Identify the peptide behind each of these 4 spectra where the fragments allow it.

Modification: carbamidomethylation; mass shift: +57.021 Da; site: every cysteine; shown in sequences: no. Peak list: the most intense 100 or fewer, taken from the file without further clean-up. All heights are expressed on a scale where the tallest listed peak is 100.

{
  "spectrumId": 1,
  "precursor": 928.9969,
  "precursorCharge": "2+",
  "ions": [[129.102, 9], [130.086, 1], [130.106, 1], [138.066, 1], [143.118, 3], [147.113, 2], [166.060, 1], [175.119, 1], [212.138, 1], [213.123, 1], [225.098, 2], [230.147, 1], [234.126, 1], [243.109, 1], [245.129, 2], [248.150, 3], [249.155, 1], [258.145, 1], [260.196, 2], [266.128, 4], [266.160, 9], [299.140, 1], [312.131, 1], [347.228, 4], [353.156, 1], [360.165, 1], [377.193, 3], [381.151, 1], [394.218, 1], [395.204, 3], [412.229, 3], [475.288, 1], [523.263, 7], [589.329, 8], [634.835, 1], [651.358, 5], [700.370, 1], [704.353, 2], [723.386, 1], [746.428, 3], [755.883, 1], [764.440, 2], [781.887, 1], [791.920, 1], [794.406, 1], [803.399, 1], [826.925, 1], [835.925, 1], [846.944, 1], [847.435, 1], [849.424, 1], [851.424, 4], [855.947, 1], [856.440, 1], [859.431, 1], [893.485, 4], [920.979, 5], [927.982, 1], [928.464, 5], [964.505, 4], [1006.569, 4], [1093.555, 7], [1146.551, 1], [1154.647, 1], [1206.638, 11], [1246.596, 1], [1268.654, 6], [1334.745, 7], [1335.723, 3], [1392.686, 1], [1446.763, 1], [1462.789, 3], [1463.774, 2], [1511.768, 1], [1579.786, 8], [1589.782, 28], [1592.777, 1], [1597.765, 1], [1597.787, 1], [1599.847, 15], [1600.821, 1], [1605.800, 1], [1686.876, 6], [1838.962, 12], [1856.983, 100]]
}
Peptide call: [Carbamyl]-LTHQKLELFDNQSIK (confidence 85%)
Explained intensity: 68%
Protein's organism: Nematostella vectensis
Measured neutral mass: 1855.979 Da
Explained peaks: 129.102 a1; 130.086 y1-NH3; 130.106 a1 isotope; 147.113 y1; 230.147 a2; 243.109 internal NQ; 258.145 b2; 260.196 y2; 347.228 y3; 377.193 b3-H2O; 394.218 internal HQK; 395.204 b3; 475.288 y4; 523.263 b4; 589.329 y5; 634.835 b10(2+); 651.358 b5; 704.353 y6; 723.386 y12-NH3(2+); 746.428 b6-H2O; 755.883 b12(2+); 764.440 b6; 791.920 y13-NH3(2+); 846.944 b14-H2O(2+); 847.435 b14-NH3(2+); 851.424 y7; 855.947 b14(2+); 893.485 b7; 964.505 y8; 1006.569 b8; 1093.555 y9; 1206.638 y10; 1268.654 b10; 1334.745 y11; 1462.789 y12; 1579.786 b13-H2O; 1597.787 b13; 1599.847 y13; 1856.983 prec

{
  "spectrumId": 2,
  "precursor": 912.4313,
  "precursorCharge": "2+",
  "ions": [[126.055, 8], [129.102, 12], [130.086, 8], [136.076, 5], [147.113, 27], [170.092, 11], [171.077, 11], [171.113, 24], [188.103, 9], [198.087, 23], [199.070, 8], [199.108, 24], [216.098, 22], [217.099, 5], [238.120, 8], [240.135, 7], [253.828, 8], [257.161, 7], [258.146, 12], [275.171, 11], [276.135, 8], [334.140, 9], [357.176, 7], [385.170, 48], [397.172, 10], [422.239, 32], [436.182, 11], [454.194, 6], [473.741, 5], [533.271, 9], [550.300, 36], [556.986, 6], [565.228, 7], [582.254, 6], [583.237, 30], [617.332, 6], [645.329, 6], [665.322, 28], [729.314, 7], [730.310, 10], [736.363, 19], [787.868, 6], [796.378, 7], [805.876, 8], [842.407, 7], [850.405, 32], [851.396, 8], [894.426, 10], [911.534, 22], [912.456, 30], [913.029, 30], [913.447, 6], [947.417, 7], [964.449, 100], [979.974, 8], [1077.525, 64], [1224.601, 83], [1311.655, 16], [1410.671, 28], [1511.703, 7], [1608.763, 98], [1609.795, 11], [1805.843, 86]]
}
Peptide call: QSPTGEFLNNADQFQK (confidence 99%)
Explained intensity: 72%
Protein's organism: Nematostella vectensis
Measured neutral mass: 1822.848 Da
Explained peaks: 129.102 y1-H2O; 130.086 y1-NH3; 147.113 y1; 171.113 internal PT-CO; 188.103 a2; 198.087 b2-H2O; 199.070 b2-NH3; 199.108 internal PT; 216.098 b2; 217.099 b2 isotope; 257.161 y2-H2O; 258.146 y2-NH3; 275.171 y2; 276.135 internal QF; 334.140 internal GEF; 385.170 internal PTGE; 397.172 b4-NH3; 422.239 y3; 454.194 b5-NH3; 533.271 y4-NH3; 550.300 y4; 582.254 b6-H2O; 583.237 b6-NH3; 645.329 internal PTGEFL; 665.322 y5; 729.314 b7-H2O; 730.310 b7-NH3; 736.363 y6; 796.378 y14-NH3(2+); 842.407 b8-H2O; 850.405 y7; 947.417 y8-NH3; 964.449 y8; 1077.525 y9; 1224.601 y10; 1410.671 y12; 1511.703 y13; 1608.763 y14

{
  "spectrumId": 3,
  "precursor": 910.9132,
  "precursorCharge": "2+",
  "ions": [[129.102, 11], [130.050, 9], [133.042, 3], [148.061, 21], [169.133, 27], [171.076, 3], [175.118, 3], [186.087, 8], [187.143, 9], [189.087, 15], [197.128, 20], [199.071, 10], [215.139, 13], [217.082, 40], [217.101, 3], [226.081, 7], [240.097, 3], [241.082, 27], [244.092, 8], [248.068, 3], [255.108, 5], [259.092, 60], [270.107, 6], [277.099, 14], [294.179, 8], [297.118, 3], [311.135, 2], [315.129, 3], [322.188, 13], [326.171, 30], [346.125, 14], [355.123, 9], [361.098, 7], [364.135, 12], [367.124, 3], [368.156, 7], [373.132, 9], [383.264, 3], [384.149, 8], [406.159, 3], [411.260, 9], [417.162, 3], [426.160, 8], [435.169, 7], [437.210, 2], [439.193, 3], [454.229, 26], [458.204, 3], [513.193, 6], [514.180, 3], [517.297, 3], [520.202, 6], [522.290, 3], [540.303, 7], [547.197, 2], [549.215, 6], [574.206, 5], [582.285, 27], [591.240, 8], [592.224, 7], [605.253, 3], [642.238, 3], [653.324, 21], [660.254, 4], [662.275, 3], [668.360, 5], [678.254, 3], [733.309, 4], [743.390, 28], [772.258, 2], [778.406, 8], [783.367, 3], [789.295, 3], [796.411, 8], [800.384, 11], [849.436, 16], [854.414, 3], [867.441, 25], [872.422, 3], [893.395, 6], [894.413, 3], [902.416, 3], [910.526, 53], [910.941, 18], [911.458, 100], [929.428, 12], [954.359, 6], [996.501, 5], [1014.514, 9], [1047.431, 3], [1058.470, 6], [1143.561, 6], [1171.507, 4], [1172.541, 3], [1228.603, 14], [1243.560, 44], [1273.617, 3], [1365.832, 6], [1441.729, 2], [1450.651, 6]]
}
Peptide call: CSMNVDQLEPELQEK via the M+1 peak (confidence 70%)
Measured neutral mass: 1819.812 Da (M+1 peak)
Explained peaks: 129.102 y1-H2O; 133.042 a1; 248.068 b2; 361.098 b3-H2O; 517.297 y4; 574.206 b5-H2O; 592.224 b5; 743.390 y6; 854.414 y7-H2O; 872.422 y7; 1228.603 y10; 1441.729 y12

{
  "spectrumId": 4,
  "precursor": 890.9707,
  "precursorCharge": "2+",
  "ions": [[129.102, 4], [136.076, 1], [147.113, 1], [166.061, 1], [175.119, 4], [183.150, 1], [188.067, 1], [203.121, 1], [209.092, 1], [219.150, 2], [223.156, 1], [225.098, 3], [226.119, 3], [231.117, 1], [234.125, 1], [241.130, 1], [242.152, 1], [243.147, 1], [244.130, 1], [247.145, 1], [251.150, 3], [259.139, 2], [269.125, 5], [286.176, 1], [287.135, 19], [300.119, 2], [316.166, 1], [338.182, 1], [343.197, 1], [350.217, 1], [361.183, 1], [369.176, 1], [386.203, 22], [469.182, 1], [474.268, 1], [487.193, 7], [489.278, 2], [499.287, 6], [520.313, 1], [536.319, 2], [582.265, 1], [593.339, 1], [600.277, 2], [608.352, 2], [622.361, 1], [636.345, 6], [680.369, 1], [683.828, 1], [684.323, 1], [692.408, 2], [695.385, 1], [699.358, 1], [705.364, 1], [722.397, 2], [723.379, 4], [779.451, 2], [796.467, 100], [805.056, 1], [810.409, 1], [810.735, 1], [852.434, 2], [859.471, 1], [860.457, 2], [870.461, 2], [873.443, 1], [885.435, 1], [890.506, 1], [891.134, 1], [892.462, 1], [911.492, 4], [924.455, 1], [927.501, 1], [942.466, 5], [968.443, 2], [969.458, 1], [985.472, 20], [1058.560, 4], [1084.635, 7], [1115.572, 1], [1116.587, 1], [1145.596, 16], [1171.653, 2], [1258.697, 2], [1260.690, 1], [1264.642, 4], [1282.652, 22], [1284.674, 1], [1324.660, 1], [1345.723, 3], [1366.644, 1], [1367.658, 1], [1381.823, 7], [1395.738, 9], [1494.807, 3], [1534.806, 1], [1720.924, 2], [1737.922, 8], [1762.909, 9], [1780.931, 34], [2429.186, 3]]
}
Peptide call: [Carbamyl]-GSVVLHSFDPPITNVR (confidence 85%)
Explained intensity: 73%
Measured neutral mass: 1779.927 Da
Explained peaks: 175.119 y1; 188.067 b2; 223.156 internal LH-CO; 225.098 internal HS; 251.150 internal LH; 259.139 a3; 269.125 b3-H2O; 286.176 internal SVV; 287.135 b3; 338.182 internal LHS; 350.217 internal VLH; 386.203 b4; 487.193 internal HSFD; 489.278 y4; 499.287 b5; 608.352 a6; 636.345 b6; 695.385 a7; 705.364 b7-H2O; 723.379 b7; 796.467 y7; 852.434 b8-H2O; 911.492 y8; 985.472 b9; 1058.560 y9; 1145.596 y10; 1264.642 y11-H2O; 1282.652 y11; 1395.738 y12; 1494.807 y13; 1780.931 prec

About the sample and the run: Derived from Nematostella vectensis. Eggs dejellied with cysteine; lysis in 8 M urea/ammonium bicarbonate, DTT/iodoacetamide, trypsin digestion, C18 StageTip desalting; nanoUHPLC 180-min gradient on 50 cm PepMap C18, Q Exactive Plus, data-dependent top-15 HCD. Proteins were proteolysed with trypsin. Fragment m/z values are singly charged equivalents where a charge could be assigned, and as recorded otherwise.